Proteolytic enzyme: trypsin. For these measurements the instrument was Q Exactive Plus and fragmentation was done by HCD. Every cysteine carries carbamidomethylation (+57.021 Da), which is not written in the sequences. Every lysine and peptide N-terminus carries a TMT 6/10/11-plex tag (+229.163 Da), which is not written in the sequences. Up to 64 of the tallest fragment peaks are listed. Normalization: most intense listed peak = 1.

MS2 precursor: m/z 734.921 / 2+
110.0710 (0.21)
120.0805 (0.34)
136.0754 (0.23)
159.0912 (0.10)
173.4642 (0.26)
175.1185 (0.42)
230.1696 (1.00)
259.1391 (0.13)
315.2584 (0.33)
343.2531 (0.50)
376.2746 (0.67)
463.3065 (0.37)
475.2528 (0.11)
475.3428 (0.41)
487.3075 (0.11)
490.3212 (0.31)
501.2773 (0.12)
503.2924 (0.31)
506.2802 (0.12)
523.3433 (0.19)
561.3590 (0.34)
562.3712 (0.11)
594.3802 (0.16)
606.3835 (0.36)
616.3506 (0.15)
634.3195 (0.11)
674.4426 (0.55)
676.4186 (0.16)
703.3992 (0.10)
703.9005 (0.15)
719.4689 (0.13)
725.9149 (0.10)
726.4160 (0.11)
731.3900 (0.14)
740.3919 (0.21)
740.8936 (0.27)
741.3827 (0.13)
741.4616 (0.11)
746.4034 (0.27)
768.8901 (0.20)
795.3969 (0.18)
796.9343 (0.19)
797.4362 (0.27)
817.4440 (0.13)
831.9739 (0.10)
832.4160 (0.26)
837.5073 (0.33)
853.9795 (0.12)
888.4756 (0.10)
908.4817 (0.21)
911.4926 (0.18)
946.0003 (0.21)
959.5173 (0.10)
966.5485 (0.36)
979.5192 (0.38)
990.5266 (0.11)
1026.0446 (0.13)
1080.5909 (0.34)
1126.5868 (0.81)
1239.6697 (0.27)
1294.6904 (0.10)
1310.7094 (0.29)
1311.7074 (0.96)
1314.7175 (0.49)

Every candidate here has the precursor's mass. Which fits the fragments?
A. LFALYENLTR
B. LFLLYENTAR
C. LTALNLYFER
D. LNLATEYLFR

A fits best. Matches (b and y ions) = 13 for A, 5 for B, 3 for C and 3 for D.

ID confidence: 0.99
Assigned peaks:
- whole tag, 230.1696
- y9, 1126.5868
- b4, 674.4426
- b1, 343.2531
- y1, 175.1185
- y8, 979.5192
- b6, 966.5485
- b3, 561.3590
- b7, 1080.5909
- imm F, 120.0805
- b5, 837.5073
- a1, 315.2584
- y4, 503.2924
- b2, 490.3212
- imm Y, 136.0754
- y7, 908.4817
- y6, 795.3969
- y2-17, 259.1391
- prec-18(2+) 13C, 726.4160
- prec-18(2+), 725.9149